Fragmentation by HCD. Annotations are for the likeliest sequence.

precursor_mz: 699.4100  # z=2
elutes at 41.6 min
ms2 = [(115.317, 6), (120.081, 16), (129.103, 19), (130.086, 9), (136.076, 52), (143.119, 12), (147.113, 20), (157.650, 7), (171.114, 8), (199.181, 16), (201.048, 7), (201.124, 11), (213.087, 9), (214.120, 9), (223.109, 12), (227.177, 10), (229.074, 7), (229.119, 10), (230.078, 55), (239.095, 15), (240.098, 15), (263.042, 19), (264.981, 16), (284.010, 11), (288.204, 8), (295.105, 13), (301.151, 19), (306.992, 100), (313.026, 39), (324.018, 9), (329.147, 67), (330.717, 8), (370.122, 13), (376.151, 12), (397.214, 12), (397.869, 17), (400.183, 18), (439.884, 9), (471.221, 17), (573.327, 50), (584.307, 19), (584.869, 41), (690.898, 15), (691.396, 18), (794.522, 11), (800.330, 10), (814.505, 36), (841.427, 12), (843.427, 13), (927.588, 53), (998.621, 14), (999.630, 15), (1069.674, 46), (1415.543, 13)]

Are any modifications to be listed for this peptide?
None to report.

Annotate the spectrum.
y(1) 147.113
y(5) 573.327
y(7) 814.505
y(8) 927.588
y(9) 998.621
y(10) 1069.674
y(11)++ 584.869
b(2) 230.078
b(3) 329.147
b(4) 400.183
b(5) 471.221
b(6) 584.307
y(1)-H2O 129.103
y(1)-NH3 130.086
a(3) 301.151
precursor-NH3++ 690.898
internal-VA-CO 143.119
internal-VA 171.114
internal-LL-CO 199.181
internal-IS 201.124
internal-LL 227.177
precursor-NH3++ M+1 691.396
y(9) M+1 999.630

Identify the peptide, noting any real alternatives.
NDVAALLKPISEK, probability 90%

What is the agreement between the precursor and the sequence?
The calculated m/z equals 699.4036; accordingly, the error equals +9.2 ppm.

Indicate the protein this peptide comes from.
Adenylyl cyclase-associated protein 2 (CAP2, P40123), residues 101 to 113.

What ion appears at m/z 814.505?
It is y(7) at m/z 814.505: the last 7 residues (LKPISEK), charge 1+.